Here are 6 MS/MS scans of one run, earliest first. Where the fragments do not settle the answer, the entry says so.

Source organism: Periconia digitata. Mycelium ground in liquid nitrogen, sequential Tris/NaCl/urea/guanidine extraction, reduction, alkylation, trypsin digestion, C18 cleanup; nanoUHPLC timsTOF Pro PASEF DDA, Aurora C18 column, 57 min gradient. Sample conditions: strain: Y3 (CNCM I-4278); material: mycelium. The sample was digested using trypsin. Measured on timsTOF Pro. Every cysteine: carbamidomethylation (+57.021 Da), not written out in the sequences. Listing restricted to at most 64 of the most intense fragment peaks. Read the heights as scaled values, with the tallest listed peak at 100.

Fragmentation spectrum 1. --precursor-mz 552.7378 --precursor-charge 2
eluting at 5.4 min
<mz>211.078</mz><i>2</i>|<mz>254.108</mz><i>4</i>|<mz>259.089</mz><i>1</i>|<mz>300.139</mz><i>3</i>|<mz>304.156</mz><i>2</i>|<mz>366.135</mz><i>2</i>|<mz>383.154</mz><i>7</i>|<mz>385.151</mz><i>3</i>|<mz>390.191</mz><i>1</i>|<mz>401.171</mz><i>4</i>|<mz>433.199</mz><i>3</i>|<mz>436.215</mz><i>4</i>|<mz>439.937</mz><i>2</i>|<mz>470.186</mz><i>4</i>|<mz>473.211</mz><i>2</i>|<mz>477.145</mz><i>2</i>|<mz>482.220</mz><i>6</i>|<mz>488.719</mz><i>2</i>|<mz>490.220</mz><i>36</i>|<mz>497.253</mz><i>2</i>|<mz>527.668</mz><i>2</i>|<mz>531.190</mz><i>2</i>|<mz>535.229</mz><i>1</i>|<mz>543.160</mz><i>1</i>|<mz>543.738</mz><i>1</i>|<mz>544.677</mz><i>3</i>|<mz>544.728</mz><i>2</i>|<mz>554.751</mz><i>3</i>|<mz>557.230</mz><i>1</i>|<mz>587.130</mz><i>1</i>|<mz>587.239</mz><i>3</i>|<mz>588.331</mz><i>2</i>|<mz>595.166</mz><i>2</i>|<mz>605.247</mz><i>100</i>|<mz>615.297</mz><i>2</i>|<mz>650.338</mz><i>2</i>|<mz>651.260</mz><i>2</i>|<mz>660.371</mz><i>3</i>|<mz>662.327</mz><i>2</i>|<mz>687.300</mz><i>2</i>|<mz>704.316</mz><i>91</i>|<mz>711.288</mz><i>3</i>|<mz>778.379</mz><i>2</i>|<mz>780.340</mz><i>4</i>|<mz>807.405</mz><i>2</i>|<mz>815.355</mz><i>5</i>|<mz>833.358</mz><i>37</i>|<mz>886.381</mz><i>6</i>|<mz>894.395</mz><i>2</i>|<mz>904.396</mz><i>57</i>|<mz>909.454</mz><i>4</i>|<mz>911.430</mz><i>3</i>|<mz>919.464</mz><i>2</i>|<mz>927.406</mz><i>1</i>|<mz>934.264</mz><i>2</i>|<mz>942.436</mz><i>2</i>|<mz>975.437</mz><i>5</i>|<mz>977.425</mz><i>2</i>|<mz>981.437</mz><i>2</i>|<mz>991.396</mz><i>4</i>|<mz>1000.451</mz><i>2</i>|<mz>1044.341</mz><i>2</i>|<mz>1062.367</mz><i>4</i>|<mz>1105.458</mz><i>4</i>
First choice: EAAEVDGEER - 0.99
Theoretical neutral mass: 1103.4731 Da | Cleavage: one end was not made by the enzyme | Order not shown by the fragments: E9-R10
Fragment ions:
254.108 → b3-18
259.089 → EE internal
304.156 → y2
383.154 → b4-18
401.171 → b4
433.199 → y3
482.220 → b5-18
490.220 → y4
543.738 → p-18(2+)
587.239 → y5-18
605.247 → y5
687.300 → y6-17
704.316 → y6
815.355 → y7-18
833.358 → y7
886.381 → y8-18
904.396 → y8
975.437 → y9

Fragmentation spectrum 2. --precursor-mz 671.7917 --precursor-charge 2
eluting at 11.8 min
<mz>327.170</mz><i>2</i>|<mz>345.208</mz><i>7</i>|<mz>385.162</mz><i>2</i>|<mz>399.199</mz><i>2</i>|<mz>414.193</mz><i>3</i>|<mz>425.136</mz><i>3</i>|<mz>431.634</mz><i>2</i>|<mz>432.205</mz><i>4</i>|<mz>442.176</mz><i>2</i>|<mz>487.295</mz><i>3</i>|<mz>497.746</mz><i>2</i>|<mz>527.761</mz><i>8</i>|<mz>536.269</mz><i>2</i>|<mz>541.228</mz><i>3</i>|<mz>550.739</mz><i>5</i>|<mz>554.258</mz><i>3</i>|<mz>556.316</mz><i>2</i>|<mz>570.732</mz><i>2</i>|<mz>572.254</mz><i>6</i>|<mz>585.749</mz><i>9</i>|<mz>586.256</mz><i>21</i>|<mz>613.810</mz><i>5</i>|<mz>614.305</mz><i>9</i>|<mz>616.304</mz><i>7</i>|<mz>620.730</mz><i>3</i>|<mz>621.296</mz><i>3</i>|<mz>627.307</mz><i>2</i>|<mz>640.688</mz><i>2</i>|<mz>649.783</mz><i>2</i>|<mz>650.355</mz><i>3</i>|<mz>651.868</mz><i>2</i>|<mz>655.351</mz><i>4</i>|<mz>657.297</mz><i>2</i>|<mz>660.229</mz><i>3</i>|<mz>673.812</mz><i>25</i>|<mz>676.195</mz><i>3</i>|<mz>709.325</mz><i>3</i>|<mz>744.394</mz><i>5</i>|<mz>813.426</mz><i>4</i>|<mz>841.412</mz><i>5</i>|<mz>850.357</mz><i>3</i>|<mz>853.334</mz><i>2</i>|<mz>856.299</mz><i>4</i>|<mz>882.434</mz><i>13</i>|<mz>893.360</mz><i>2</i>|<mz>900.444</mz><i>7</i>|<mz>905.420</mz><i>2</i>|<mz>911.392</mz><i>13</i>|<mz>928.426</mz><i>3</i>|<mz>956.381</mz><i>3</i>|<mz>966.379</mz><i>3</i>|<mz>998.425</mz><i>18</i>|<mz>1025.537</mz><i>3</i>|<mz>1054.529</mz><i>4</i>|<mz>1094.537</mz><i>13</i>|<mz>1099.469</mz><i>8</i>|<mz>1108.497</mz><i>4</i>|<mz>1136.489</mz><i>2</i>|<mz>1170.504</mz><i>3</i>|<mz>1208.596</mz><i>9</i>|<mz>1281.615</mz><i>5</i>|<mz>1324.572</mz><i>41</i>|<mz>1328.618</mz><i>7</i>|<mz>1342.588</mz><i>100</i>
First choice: TAATSS(+79.97)AGEAAAVR - 0.90
Theoretical neutral mass: 1341.5926 Da | Order not shown by the fragments: T1-A2, A7-E9, A10-R14
Fragment ions:
414.193 → b5-18
432.205 → b5
487.295 → y5
541.228 → y11-18(2+)
655.351 → y7-18
744.394 → y8
856.299 → b9
900.444 → y10-98
911.392 → y9
998.425 → y10
1099.469 → y11
1170.504 → y12
1342.588 → p

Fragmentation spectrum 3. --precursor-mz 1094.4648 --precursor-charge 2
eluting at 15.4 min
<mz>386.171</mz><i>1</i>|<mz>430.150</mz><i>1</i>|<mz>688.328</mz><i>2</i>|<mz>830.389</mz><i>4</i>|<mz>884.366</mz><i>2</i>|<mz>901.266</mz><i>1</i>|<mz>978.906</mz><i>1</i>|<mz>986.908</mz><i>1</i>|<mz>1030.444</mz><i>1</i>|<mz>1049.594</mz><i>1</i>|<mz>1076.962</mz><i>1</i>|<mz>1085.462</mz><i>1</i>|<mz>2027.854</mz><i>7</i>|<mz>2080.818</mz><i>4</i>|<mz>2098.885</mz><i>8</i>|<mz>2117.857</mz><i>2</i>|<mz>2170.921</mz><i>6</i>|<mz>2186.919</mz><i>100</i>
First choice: SQTSAAAAAAAETDHSAGDDAQAA - 0.60; alternatively something unlisted - 0.40
Fragment ions:
386.171 → b4-18
688.328 → b8
830.389 → b10
884.366 → y20-17(2+)
986.908 → y22(2+)
1085.462 → p-18(2+)
2027.854 → b22
2098.885 → b23

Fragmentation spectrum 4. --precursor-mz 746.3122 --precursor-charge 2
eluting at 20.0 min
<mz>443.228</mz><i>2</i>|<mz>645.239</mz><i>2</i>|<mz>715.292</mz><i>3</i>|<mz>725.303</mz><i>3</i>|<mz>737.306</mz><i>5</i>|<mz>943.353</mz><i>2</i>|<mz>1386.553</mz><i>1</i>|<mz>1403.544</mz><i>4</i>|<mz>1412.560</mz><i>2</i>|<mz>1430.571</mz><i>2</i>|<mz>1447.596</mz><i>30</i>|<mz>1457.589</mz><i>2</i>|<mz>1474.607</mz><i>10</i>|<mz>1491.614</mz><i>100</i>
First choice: YTGEVLTVDEQGK, carrying an iron(III) ion in place of three protons (+52.911 Da) at an undetermined site - 0.35; alternatively something unlisted - 0.65
Fragment ions:
443.228 → y4-18
737.306 → p-18(2+)
1491.614 → p

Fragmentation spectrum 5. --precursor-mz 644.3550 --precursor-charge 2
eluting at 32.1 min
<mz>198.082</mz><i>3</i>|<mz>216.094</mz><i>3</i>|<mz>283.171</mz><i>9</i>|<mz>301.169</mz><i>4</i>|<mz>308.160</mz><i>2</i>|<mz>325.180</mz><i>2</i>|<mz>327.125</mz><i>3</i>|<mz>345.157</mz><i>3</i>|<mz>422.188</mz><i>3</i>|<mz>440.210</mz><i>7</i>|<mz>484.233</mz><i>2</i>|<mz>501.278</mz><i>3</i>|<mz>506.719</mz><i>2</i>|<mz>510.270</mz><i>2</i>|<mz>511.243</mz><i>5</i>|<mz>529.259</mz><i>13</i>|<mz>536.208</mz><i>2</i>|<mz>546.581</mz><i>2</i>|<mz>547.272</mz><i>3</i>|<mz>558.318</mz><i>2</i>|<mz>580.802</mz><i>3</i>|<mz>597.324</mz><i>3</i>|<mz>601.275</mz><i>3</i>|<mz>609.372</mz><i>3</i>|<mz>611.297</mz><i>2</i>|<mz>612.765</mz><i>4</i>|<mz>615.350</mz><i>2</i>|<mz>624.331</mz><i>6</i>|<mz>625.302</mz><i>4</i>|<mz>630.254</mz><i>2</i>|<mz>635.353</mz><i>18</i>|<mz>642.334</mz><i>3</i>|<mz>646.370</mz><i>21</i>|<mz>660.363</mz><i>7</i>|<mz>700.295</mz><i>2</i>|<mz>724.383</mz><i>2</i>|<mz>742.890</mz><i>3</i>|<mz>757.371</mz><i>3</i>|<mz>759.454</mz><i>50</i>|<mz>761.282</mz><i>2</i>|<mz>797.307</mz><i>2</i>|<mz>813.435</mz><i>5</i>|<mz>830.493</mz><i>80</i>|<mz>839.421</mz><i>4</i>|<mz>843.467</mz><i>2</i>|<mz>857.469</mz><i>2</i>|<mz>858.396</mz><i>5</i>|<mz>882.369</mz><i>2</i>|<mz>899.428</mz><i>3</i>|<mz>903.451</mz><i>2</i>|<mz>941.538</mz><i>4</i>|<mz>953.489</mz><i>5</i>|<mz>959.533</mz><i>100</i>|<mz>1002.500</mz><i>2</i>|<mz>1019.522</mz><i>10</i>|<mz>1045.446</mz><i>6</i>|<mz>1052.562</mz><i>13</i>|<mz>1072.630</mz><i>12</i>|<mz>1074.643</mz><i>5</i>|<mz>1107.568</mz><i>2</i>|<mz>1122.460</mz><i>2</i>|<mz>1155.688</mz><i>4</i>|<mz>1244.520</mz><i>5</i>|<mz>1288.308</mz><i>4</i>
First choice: GGTIEALDTLVAK - 0.99
Theoretical neutral mass: 1286.7082 Da | Cleavage: one end was not made by the enzyme | Order not shown by the fragments: G1-T3, T9-K13
Fragment ions:
198.082 → b3-18
216.094 → b3
440.210 → b5-18
511.243 → b6-18
529.259 → b6
624.331 → b7-18
635.353 → p-18(2+)
642.334 → b7
646.370 → y6
757.371 → b8
759.454 → y7
830.493 → y8
941.538 → y9-18
953.489 → b10-18
959.533 → y9
1052.562 → b11-18
1072.630 → y10

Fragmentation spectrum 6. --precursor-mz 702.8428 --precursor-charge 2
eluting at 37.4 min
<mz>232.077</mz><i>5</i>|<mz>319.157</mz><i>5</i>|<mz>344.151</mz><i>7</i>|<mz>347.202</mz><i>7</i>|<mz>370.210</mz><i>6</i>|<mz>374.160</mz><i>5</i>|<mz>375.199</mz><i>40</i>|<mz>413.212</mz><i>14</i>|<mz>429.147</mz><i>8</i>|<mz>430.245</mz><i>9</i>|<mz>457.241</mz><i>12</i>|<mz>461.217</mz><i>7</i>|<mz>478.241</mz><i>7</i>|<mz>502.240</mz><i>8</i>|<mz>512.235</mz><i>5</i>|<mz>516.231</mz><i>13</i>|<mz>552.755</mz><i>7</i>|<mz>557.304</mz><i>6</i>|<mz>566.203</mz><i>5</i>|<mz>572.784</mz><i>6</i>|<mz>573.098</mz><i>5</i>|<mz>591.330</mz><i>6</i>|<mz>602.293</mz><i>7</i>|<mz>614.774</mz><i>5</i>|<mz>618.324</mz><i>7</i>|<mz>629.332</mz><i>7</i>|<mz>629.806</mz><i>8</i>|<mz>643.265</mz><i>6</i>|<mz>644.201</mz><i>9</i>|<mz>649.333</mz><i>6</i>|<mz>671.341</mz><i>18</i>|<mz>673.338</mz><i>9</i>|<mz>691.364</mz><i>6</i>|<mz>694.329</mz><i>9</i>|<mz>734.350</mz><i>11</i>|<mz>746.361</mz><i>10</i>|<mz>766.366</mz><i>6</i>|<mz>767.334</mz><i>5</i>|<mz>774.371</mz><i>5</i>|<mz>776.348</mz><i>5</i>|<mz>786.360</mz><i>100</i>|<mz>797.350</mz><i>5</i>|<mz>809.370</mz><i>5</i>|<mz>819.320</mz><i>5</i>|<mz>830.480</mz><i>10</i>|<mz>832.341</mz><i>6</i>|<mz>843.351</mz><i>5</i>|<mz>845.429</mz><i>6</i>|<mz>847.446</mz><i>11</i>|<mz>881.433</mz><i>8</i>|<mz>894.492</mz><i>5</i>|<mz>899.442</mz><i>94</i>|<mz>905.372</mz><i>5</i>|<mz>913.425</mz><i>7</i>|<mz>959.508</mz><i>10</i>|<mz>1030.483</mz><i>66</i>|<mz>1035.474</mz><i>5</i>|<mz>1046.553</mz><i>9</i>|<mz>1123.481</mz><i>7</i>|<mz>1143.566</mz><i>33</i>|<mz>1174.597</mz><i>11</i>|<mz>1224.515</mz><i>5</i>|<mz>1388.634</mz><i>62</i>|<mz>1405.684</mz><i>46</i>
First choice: FNIMLDDVSLTH - 0.99
Theoretical neutral mass: 1403.6755 Da | Cleavage: one end was not made by the enzyme | Order not shown by the fragments: F1-N2, D7-V8, L10-H12
Fragment ions:
347.202 → a3
370.210 → y3
375.199 → b3
457.241 → y4
602.293 → b5-17
671.341 → y6
694.329 → p-17(2+)
734.350 → b6
786.360 → y7
832.341 → b7-17
881.433 → y8-18
899.442 → y8
1030.483 → y9
1035.474 → b9
1143.566 → y10